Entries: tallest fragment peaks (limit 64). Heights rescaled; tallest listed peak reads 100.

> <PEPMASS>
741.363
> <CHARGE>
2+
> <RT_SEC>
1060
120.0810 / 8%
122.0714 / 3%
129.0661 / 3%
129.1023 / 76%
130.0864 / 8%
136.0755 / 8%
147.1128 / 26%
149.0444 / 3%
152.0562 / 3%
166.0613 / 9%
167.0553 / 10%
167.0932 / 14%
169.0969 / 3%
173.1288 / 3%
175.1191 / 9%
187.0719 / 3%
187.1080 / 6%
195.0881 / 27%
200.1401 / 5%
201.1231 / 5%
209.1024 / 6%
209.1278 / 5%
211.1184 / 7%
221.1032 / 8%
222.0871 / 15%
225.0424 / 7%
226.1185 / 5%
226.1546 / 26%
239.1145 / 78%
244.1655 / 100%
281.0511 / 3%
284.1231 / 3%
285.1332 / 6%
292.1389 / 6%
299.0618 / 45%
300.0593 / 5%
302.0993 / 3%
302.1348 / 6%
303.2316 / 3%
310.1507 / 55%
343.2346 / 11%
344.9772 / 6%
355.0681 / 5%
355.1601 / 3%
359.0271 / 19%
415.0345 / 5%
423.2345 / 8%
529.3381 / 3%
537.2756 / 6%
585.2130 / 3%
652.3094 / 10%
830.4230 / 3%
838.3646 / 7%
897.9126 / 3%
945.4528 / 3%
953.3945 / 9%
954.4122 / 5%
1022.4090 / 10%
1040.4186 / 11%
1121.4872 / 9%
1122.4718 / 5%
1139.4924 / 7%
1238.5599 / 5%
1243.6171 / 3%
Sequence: THALNDGEDSVVPK
Est. probability: 0.99
Mods: none
Chemical formula: C62H100N18O24
Share of listed intensity explained: 68%
Backbone bonds with an ion: 12 of 13
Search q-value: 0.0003
Observed mass: 1480.711 Da
Peak assignments: 129.1023 y1-H2O, 130.0864 y1-NH3, 147.1128 y1, 169.0969 internal SV-H2O, 187.0719 internal GE, 187.1080 internal SV, 209.1024 internal HA, 211.1184 a2, 221.1032 b2-H2O, 226.1546 y2-H2O, 239.1145 b2, 244.1655 y2, 284.1231 internal DSV-H2O, 292.1389 b3-H2O, 302.0993 internal DGE, 302.1348 internal DSV, 310.1507 b3, 343.2346 y3, 355.1601 b7^2+, 423.2345 b4, 529.3381 y5, 537.2756 b5, 652.3094 b6, 830.4230 y8, 838.3646 b8, 945.4528 y9, 953.3945 b9, 1022.4090 b10-H2O, 1040.4186 b10, 1121.4872 b11-H2O, 1122.4718 b11-NH3, 1139.4924 b11, 1238.5599 b12, 1243.6171 y12

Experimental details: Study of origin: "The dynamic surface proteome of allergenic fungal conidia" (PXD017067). Sample conditions: organism: Alternaria alternata; material: resting conidia. Digestion: trypsin. Measurements were performed with Q Exactive as the instrument.